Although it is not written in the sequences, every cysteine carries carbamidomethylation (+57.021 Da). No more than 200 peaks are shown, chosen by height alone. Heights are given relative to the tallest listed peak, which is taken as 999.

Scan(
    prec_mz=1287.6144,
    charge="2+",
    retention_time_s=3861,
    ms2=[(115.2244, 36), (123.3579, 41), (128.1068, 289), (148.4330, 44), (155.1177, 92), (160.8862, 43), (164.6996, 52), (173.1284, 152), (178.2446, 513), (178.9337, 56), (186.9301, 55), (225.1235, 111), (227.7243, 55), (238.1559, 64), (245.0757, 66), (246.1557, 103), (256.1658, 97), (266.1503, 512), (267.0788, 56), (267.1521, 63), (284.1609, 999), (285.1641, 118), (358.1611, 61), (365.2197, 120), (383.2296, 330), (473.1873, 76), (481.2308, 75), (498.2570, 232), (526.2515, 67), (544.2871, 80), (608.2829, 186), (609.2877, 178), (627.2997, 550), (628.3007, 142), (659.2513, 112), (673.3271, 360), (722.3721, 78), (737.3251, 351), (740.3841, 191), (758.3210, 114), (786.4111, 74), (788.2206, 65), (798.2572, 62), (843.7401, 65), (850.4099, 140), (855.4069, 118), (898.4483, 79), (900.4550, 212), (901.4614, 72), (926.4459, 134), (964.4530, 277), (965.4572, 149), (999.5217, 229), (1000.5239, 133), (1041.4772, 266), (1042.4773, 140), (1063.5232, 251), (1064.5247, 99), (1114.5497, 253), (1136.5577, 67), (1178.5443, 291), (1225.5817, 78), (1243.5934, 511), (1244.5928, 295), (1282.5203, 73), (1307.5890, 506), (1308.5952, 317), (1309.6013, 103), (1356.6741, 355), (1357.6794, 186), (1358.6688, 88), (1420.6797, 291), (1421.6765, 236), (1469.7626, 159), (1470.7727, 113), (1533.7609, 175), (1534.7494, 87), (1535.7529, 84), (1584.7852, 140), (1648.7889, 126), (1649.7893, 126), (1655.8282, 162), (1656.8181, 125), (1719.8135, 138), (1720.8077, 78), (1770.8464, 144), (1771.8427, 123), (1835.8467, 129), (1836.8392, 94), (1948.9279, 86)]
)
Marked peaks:
- 246.1557: y2 +AR
- 608.2829: y5 +M(+15.99)SQ
- 737.3251: y6 +E
- 850.4099: y7 +I
- 964.4530: y8 +N
- 1063.5232: y9 +V
- 1178.5443: y10 +D
- 1307.5890: y11 +E
- 1420.6797: y12 +I
- 1533.7609: y13 +L
- 1648.7889: y14 +D
- 1719.8135: y15 +A
- 284.1609: b2 +(+42.01)-LQ
- 383.2296: b3 +V
- 498.2570: b4 +D
- 627.2997: b5 +E
- 740.3841: b6 +L
- 855.4069: b7 +D
- 926.4459: b8 +A
- 1041.4772: b9 +D
- 544.2871: y5-CH4SO
- 673.3271: y6-CH4SO
- 786.4111: y7-CH4SO
- 900.4550: y8-CH4SO
- 999.5217: y9-CH4SO
- 1114.5497: y10-CH4SO
- 1243.5934: y11-CH4SO
- 1356.6741: y12-CH4SO
- 1469.7626: y13-CH4SO
- 1584.7852: y14-CH4SO
- 1655.8282: y15-CH4SO
- 1770.8464: y16-CH4SO
- 266.1503: b2-H2O
- 365.2197: b3-H2O
- 481.2308: b4-NH3
- 722.3721: b6-H2O
- 1136.5577: b10-H2O
- 1948.9279: b17-H2O
- 128.1068: a1
- 256.1658: a2
- 898.4483: a8
- 245.0757: internal-DE
- 358.1611: internal-DEL
- 473.1873: internal-DELD
- 267.1521: b2-H2O 13C
- 285.1641: b2 13C
- 628.3007: b5 13C
- 901.4614: y8-CH4SO 13C
- 965.4572: y8 13C
- 1000.5239: y9-CH4SO 13C
- 1042.4773: b9 13C
- 1064.5247: y9 13C
- 1244.5928: y11-CH4SO 13C
- 1308.5952: y11 13C
- 1309.6013: y11 13C2
- 1357.6794: y12-CH4SO 13C
- 1421.6765: y12 13C
- 1470.7727: y13-CH4SO 13C
- 1649.7893: y14 13C
- 1656.8181: y15-CH4SO 13C
- 1720.8077: y15 13C
- 1771.8427: y16-CH4SO 13C
Potential peptides: {"(+42.01)-LQVDELDADLIEDVNIEM(+15.99)SQAR": "good, 90%"}
Mods: acetylation on the N-terminus and oxidation on M18
Molecular formula: C107H176N28O43S
Calculated monoisotopic mass: 2573.2167 Da
Intensity explained: 82%
Backbone bonds with an ion: 17 of 21
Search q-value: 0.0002
Measured neutral mass: 2573.214 Da

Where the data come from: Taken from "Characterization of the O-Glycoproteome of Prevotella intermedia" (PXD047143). The sample was sourced from Prevotella intermedia ATCC 25611 = DSM 20706. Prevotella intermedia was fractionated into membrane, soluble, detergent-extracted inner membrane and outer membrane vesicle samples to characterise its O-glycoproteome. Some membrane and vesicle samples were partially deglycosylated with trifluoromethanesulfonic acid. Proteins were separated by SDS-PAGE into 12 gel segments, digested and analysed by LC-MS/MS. Experimental condition: strain: ATCC 25611. Digestion enzyme: trypsin. Recorded on Orbitrap Fusion Lumos.